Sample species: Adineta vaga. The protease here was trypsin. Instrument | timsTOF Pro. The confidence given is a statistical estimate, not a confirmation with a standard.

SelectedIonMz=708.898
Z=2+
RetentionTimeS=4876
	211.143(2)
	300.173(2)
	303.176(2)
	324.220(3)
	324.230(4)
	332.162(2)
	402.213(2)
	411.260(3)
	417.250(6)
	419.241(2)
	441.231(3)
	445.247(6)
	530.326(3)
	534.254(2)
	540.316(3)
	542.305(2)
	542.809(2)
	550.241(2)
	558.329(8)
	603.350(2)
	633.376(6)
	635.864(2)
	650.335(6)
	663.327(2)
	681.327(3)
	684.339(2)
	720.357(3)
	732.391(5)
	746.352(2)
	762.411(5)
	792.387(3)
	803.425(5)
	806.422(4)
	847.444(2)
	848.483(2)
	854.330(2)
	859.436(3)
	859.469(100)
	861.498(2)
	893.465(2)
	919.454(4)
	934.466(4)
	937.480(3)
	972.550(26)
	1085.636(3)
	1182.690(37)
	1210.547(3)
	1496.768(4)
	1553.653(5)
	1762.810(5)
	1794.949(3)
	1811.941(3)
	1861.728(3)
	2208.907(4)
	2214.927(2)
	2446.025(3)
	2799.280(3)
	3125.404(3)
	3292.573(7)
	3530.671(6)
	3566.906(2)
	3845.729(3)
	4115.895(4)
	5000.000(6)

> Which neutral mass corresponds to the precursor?
In daltons, 1415.781, from (m/z − 1.00728) × 2.

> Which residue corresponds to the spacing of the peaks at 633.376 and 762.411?
The difference is 129.035, which corresponds to glutamate (E), residue mass 129.043.

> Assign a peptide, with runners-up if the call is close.
FSPILPETLPFR (prob. 99%)

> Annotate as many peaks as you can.
211.143: int(PI)
324.230: int(PIL)
332.162: b3
402.213: y3-NH3
411.260: int(SPIL)
417.250: a4
419.241: y3
441.231: int(LPET)
445.247: b4
540.316: b5-H2O
558.329: b5
633.376: y5
762.411: y6
859.469: y7
972.550: y8
1085.636: y9
1182.690: y10

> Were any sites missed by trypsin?
None present.

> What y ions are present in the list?
y3, y5, y6, y7, y8, y9 and y10.

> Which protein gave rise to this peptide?
Uncharacterized protein (XAT740_LOCUS6931, A0A813XWQ6, Adineta ricciae), residues 288 to 299 (not unique: other genes encoding it, 7).